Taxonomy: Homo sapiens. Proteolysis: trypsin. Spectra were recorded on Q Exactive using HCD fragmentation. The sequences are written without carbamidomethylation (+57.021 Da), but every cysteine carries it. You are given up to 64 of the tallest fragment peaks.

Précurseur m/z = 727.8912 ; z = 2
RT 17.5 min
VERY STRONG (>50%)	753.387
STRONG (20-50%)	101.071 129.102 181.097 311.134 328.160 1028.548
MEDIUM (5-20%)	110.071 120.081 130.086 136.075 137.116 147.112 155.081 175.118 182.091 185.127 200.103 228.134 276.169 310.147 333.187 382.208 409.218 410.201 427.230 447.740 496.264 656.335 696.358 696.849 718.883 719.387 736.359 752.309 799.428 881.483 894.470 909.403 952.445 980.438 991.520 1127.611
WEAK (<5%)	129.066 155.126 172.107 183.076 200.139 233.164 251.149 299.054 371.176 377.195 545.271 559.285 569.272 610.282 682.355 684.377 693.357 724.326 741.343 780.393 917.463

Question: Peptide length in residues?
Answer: Residue count: 13.

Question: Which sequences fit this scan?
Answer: QAQVFKPPPEGTR, 0.99

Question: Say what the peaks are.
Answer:
a1 101.071
imm F 120.081
a2 172.107
y1 175.118
b2-H2O 182.091
b2-NH3 183.076
b2 200.103
internal QV-CO 200.139
internal QV 228.134
y2 276.169
b3-H2O 310.147
b3-NH3 311.134
b3 328.160
y3 333.187
y7²⁺ 377.195
b4-H2O 409.218
b4-NH3 410.201
b4 427.230
y5 559.285
y6 656.335
b6-H2O 684.377
precursor-H2O²⁺ 718.883
precursor-H2O²⁺ 13C 719.387
y7-NH3 736.359
y7 753.387
y8 881.483
y9 1028.548
y10 1127.611